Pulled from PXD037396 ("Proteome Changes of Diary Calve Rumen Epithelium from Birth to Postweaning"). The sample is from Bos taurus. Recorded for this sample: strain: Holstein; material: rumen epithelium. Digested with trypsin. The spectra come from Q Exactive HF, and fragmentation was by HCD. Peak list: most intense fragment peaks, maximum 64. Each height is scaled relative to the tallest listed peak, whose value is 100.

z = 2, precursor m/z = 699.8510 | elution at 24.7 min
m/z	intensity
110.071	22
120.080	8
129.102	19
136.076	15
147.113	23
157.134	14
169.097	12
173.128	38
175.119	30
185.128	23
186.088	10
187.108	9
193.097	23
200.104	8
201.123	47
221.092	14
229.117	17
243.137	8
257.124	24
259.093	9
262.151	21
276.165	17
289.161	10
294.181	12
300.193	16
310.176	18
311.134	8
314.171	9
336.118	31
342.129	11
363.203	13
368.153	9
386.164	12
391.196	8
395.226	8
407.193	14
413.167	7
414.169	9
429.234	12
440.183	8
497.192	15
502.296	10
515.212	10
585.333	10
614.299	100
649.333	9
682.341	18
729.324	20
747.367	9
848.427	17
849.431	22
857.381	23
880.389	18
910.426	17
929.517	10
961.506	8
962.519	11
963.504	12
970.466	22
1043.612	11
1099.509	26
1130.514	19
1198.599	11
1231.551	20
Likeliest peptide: SIVELQDPNNNR (confidence 99%)
Mods: none | Elemental formula: C57H95N19O22 | Monoisotopic mass: 1397.6899 Da | Error: -1.8 ppm | Matched intensity: 32% | Bonds covered: 8 of 11 | Protein match: Alpha-2-macroglobulin like 1 (A2ML1, F1MB32) | Observed mass: 1397.687 Da | Cleavage: one end was not made by the enzyme | Residues the ladder does not order: S1-I2, P8-N10
Fragment assignments:
110.071	22	?
120.080	8	?
129.102	19	?
136.076	15	?
147.113	23	?
157.134	14	?
169.097	12	?
173.128	38	a2
175.119	30	y1
185.128	23	?
186.088	10	?
187.108	9	?
193.097	23	?
200.104	8	?
201.123	47	b2
221.092	14	?
229.117	17	?
243.137	8	?
257.124	24	?
259.093	9	?
262.151	21	?
276.165	17	?
289.161	10	y2
294.181	12	?
300.193	16	b3
310.176	18	?
311.134	8	?
314.171	9	?
336.118	31	?
342.129	11	?
363.203	13	?
368.153	9	?
386.164	12	?
391.196	8	?
395.226	8	?
407.193	14	?
413.167	7	?
414.169	9	?
429.234	12	b4
440.183	8	?
497.192	15	?
502.296	10	?
515.212	10	?
585.333	10	?
614.299	100	y5
649.333	9	?
682.341	18	?
729.324	20	y6
747.367	9	?
848.427	17	?
849.431	22	?
857.381	23	y7
880.389	18	?
910.426	17	?
929.517	10	?
961.506	8	?
962.519	11	?
963.504	12	?
970.466	22	y8
1043.612	11	?
1099.509	26	y9
1130.514	19	?
1198.599	11	?
1231.551	20	?